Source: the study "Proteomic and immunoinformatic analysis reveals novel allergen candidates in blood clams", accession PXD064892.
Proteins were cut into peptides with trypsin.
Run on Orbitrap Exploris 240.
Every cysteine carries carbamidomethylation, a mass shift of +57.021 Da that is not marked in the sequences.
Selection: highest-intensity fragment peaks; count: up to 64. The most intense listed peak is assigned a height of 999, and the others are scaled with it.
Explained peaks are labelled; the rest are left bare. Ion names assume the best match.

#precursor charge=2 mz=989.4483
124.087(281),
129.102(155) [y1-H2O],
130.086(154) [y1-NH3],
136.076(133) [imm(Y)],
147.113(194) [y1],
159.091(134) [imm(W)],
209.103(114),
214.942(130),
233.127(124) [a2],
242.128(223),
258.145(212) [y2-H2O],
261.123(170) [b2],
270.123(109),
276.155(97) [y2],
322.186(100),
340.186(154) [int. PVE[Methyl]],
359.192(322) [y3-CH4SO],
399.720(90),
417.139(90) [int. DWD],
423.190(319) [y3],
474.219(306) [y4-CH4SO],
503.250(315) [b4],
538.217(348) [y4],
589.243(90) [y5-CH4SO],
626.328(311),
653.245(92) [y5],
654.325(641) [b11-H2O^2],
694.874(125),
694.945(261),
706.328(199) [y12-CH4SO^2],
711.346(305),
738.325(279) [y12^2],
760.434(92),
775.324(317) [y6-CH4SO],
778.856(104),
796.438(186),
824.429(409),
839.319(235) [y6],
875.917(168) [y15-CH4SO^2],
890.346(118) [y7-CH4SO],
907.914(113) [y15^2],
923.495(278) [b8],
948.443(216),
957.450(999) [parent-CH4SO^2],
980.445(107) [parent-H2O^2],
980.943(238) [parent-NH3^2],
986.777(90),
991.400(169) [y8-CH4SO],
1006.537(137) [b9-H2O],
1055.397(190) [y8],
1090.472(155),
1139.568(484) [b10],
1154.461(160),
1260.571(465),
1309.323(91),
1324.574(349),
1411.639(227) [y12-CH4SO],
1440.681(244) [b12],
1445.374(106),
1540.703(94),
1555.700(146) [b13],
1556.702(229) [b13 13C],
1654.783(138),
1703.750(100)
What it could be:
  YPVE[Methyl]HGIITDWDDM[Oxidation]EK (probable, 85%)
Precursor mass error: -0.3 ppm
Intensity explained: 65%
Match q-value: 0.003
Order not shown by the fragments: V3-E4, H5-I8, T9-D10